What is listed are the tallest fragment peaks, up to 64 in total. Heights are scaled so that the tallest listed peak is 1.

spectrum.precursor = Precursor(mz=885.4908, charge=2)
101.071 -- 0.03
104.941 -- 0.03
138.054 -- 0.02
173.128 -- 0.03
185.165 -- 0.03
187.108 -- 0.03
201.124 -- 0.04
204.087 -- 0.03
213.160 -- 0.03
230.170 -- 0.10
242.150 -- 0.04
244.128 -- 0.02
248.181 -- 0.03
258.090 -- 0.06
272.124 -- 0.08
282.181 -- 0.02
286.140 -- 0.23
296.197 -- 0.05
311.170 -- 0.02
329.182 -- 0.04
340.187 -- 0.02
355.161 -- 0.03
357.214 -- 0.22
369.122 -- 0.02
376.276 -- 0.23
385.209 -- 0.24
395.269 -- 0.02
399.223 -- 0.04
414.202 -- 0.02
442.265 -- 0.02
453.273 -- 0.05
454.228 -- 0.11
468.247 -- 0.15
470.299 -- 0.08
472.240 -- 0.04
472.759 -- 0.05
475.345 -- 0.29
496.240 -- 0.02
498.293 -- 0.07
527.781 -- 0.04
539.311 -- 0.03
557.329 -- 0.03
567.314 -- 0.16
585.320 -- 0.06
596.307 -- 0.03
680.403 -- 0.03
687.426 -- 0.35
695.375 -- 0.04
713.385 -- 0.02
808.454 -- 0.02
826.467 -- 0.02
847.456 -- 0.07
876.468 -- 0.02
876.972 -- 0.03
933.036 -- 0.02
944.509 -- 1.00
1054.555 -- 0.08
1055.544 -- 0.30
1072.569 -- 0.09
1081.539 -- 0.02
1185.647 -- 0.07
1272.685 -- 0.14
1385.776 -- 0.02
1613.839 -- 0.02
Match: LGDVISIQPC(+57.02)PDVK(+229.16) 0.99
Modified residues: carbamidomethylation on C10 and a TMT 6/10/11-plex tag on K14
Molecular formula: C75[13C]4H133N18[15N]O24S
Monoisotopic mass: 1768.9596 Da
Error: +4.2 ppm
Observed mass: 1768.967 Da
Peaks accounted for:
- 101.071: Imm-Q
- 173.128: IS-CO internal
- 185.165: VI-CO internal
- 201.124: IS internal
- 213.160: VI internal
- 230.170: tag ion
- 242.150: IQ internal
- 258.090: PC(+57.02) internal
- 272.124: GDV internal
- 286.140: b3
- 311.170: SIQ-H2O internal
- 329.182: SIQ internal
- 357.214: a4
- 376.276: y1
- 385.209: b4
- 442.265: ISIQ internal
- 470.299: a5
- 475.345: y2
- 498.293: b5
- 527.781: y7-H2O++
- 557.329: a6
- 567.314: b6-H2O
- 585.320: b6
- 680.403: b7-H2O
- 687.426: y4
- 808.454: b8-H2O
- 826.467: b8
- 847.456: y5
- 876.972: p-NH3++
- 944.509: y6
- 1054.555: y7-H2O
- 1055.544: y7-NH3
- 1072.569: y7
- 1185.647: y8
- 1272.685: y9
- 1385.776: y10

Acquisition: This sample is of Rattus norvegicus origin. Sample conditions: material: adenohypophysis; multiplexed conditions: negative control and GnRH (gonadorelin) treated. Proteolysis: trypsin. MS2 spectra: HCD, acquired on Q Exactive HF.